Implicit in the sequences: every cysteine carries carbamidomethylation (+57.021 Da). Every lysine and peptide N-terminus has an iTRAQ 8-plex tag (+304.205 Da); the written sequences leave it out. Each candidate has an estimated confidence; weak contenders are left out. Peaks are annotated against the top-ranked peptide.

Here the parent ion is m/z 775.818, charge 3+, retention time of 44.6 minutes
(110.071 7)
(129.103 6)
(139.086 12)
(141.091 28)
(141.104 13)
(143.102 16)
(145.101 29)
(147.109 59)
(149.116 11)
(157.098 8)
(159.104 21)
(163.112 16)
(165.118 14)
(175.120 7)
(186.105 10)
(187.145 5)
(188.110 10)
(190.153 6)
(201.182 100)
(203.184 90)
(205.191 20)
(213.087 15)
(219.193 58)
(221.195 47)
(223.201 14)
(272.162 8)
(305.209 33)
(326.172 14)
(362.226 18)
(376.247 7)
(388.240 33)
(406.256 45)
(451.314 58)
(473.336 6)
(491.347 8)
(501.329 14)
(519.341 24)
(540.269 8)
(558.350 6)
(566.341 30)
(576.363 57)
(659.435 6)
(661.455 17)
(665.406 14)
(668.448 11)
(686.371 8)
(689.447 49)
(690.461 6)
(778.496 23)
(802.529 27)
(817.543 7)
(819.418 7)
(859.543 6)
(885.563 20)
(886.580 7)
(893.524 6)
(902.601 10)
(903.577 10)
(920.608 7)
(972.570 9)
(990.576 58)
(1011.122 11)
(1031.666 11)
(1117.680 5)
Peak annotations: 451.314: y1; 566.341: y2; 665.406: y3; 778.496: y4; 893.524: y5; 990.576: y6; 406.256: b1; 519.341: b2; 576.363: b3; 689.447: b4; 802.529: b5; 903.577: b6; 668.448: b7++; 972.570: y6-H2O; 501.329: b2-H2O; 558.350: b3-H2O; 885.563: b6-H2O; 659.435: b7-H2O++; 491.347: a2; 661.455: a4; 326.172: PDL internal; 305.209: intact tag
Peptide matches:
* TIGILTKPDLVDK [0.99]
Theoretical neutral mass: 2324.4447 Da | Cleavages seen: 12 of 12 | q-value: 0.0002 | Residues whose order the peaks leave open: none

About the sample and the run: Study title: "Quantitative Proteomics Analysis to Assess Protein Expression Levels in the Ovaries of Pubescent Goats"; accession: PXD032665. Species of origin: Capra hircus. Recorded for this sample: strain: Anhui white goat; material: ovary; itraq mix: prepubertal and pubertal ovaries. The sample was digested using trypsin. What were the spectra measured on? Q Exactive HF.